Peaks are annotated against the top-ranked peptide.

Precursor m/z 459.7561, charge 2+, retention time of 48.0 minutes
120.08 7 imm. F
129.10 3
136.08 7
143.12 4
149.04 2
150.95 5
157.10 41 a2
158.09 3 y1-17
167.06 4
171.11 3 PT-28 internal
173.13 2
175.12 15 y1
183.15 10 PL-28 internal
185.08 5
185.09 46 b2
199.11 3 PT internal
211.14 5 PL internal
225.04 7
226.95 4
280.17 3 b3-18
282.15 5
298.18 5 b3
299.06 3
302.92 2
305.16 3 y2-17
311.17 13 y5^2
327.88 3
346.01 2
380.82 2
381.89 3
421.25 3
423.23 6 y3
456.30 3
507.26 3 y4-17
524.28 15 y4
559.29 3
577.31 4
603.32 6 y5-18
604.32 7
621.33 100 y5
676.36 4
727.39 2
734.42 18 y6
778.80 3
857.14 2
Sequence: SPLPTTFR (confident, 99%)
Mods: none
Elemental formula: C42H67N11O12
Intensity explained: 76%
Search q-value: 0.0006
From protein: SAM-dependent MTase RsmB/NOP-type domain-containing protein (PTSG_02162, F2U1D9)
Protein positions: 111-118
Organism: Salpingoeca rosetta
Neutral mass: 917.498 Da

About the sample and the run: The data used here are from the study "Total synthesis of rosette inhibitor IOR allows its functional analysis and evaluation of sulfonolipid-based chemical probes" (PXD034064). The study examines the function and protein binding partners of the bacterial sulfonolipid IOR-1A, an inhibitor of rosette formation in the choanoflagellate Salpingoeca rosetta. Synthetic photoaffinity IOR probes were applied to live cells or lysates of S. rosetta and of the bacteria Algoriphagus machipongonensis and Echinicola pacifica. After UV crosslinking, probe-bound proteins were enriched and identified by chemical proteomics. The proteins underwent trypsin digestion.